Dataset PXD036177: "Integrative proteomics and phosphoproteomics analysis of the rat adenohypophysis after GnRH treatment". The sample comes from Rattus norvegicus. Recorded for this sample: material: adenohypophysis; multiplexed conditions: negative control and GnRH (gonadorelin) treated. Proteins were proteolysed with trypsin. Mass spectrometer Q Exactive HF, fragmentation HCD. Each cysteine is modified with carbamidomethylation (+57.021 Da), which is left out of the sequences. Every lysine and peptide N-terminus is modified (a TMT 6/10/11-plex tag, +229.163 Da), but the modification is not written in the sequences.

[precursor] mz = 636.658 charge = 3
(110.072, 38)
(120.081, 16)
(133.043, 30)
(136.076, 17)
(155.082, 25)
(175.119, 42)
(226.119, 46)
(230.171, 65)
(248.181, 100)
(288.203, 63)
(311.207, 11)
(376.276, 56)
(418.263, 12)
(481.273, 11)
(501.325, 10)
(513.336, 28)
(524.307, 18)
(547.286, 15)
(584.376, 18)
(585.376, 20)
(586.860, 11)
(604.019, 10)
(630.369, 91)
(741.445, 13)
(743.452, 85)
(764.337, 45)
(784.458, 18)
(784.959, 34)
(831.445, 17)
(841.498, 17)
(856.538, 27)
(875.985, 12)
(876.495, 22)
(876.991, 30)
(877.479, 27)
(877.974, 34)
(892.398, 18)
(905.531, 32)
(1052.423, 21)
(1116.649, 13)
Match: ASLELLCQGCSGDIR (0.99)
Elemental formula: C75[13C]4H135N22[15N]O27S2
Calculated mass: 1906.9444 Da
Explained intensity: 42%
Bond coverage: 9 of 14
Source protein: Cell cycle checkpoint protein RAD17 (Rad17, E9PTL1)
Position in protein: 319-333
Observed mass: 1906.952 Da
Labelled peaks: 133.043: imm C(cam), 175.119: y1, 230.171: cleaved tag, 288.203: y2, 501.325: b3, 547.286: y5, 630.369: b4, 743.452: b5, 764.337: y7, 856.538: b6, 892.398: y8, 1052.423: y9